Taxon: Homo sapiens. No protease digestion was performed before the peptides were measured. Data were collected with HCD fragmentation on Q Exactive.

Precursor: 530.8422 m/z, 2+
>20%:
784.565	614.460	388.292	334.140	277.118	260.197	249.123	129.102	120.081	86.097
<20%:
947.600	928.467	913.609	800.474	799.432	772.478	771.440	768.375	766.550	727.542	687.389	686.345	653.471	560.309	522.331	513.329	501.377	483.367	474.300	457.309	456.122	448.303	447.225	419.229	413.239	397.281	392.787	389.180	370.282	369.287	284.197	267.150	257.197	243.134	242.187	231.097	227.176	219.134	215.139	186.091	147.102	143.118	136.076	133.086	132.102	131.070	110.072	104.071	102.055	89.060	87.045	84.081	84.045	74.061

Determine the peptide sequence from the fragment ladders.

The precursor ion (m/z 530.8422, charge 2+) has a neutral mass of 1059.670 Da.

y ladder (C-terminus first), start = water + proton (19.018):
y1 132.102: +113.084 = L/I
y2 260.197: +128.095 = K
y3 388.292: +128.095 = K
y4 501.377: +113.085 = L/I
y5 614.460: +113.083 = L/I
y6 727.542: +113.082 = L/I
y7 784.565: +57.023 = G
y8 913.609: +129.044 = E
Last y -> MH+ (whole peptide): 147.07 = F

Here is the b series, read from the N-terminus and starting from a proton (1.007):
b2 277.118: +276.111 = a mass that would fit E + F
b3 334.140: +57.022 = G
b4 447.225: +113.085 = L/I
b5 560.309: +113.084 = L/I

Result: FEGILIKKL, 1059.669 Da (calculated). Telling L from I takes more than these masses.

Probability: 99%
Matched peaks: y1 (132.102) | y2 (260.197) | y3 (388.292) | y4 (501.377) | y5 (614.460) | y6 (727.542) | y7 (784.565) | y7++ (392.787) | y8 (913.609) | y8++ (457.309) | b2 (277.118) | b3 (334.140) | b4 (447.225) | b5 (560.309) | y2-H2O (242.187) | y3-H2O (370.282) | y4-H2O (483.367) | y8-H2O++ (448.303) | a2 (249.123) | a4 (419.229) | precursor-NH3++ (522.331) | internal IL (227.176) | internal KK (257.197) | internal GIL (284.197) | internal GILI (397.281) | internal EGIL (413.239) | immonium E-H2O (84.045) | immonium K-NH3 (84.081) | immonium L/I (86.097) | immonium E (102.055) | immonium F (120.081)